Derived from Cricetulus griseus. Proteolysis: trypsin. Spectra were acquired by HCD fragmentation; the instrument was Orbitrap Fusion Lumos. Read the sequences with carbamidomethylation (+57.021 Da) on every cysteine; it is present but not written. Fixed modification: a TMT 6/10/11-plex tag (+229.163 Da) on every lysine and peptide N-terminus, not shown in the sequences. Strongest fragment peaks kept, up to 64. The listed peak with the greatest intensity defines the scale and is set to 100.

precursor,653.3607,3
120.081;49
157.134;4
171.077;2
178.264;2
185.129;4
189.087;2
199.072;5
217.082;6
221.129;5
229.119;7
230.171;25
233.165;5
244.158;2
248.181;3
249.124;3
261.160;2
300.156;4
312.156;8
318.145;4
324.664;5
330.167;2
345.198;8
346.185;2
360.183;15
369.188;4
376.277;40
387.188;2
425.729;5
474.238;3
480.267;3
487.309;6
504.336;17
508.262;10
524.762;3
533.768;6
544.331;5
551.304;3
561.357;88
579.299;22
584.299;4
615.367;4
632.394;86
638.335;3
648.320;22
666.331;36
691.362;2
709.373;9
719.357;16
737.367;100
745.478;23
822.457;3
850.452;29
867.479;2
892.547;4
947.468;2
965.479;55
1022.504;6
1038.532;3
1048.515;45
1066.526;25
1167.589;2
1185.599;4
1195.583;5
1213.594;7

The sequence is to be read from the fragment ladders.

With m/z 653.3607 and charge 3+, the precursor has a neutral mass of 1957.060 Da.

y series, read from the C-terminus, starting from water plus a proton (19.018):
y1 376.277: +357.259 = K(+229.16)
y2 504.336: +128.059 = Q
y3 561.357: +57.021 = G
y4 632.394: +71.037 = A
y5 745.478: +113.084 = L/I
y6 892.547: +147.069 = F
End of the y ladder to MH+: 1065.52 = a stretch that the mass alone does not identify

Series: b; read from: N-terminus; start: a proton (1.007):
b1 345.198: +344.191 = D with the terminal +229.16
b2 508.262: +163.064 = Y
b3 579.299: +71.037 = A
b4 666.331: +87.032 = S
b5 737.367: +71.036 = A
b6 850.452: +113.085 = L/I
b7 965.479: +115.027 = D
b8 1066.526: +101.047 = T
b9 1213.594: +147.068 = F

The peptide matched here is DYASALDTFIAGQK; its mass is calculated as 1957.056 Da. The steps do not tell L from I, so the letters chosen there are not shown by the ladders.

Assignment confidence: very high
Explained peaks:
120.08  F immonium
157.13  internal-AL-CO
185.13  internal-AL
189.09  internal-DT-CO
199.07  internal-DT-H2O
217.08  internal-DT
221.13  internal-TF-CO
229.12  internal-LD
230.17  whole tag
233.17  internal-FI-CO
244.16  y2-NH3^2
249.12  internal-TF
261.16  internal-FI
300.16  internal-ALD
312.16  internal-LDT-H2O
330.17  internal-LDT
345.20  b1
376.28  y1
387.19  internal-SALD
480.27  a2
487.31  y2-NH3
504.34  y2
508.26  b2
544.33  y3-NH3
551.30  a3
561.36  y3
579.30  b3
615.37  y4-NH3
632.39  y4
638.34  a4
648.32  b4-H2O
666.33  b4
709.37  a5
719.36  b5-H2O
737.37  b5
745.48  y5
822.46  a6
850.45  b6
892.55  y6
947.47  b7-H2O
965.48  b7
1038.53  a8
1048.52  b8-H2O
1066.53  b8
1185.60  a9
1195.58  b9-H2O
1213.59  b9